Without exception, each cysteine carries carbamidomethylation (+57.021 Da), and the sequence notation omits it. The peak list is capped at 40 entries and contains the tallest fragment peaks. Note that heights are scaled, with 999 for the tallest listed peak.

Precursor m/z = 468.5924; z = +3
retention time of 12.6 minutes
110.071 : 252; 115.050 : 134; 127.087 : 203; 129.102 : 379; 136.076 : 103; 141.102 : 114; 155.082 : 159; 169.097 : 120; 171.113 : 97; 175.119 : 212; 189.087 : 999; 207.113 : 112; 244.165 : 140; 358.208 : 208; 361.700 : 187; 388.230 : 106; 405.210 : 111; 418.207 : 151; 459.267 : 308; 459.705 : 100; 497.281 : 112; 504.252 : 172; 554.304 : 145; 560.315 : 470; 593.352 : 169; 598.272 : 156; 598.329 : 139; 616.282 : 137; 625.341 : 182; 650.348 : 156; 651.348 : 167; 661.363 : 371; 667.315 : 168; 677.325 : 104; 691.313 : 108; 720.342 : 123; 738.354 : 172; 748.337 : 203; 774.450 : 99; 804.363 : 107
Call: KSDGK[GG]LTTANVR
Confidence: very likely, 95%
Precursor error: +1.8 ppm
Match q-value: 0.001
Protein match: Succinate dehydrogenase [ubiquinone] flavoprotein subunit, mitochondrial (A0A0F7SV99)
Protein's organism: Phaffia rhodozyma
Measured neutral mass: 1402.755 Da
Residues whose order the peaks leave open: K1-K5, N10-V11
Annotated peaks: 175.12 is y1+ | 388.23 is y3+ | 459.27 is y4+ | 560.32 is y5+ | 661.36 is y6+ | 774.45 is y7+

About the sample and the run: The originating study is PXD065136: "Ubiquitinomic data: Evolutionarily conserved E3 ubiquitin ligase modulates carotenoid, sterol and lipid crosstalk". Sample organism: Phaffia rhodozyma. Recorded for this sample: strain: CBS 6938; material: cells; time: 12 h culture; extract: K-ε-GG ubiquitin remnant peptide enrichment. Proteins were cut into peptides with trypsin. For these measurements the instrument was Q Exactive HF-X and fragmentation was done by HCD.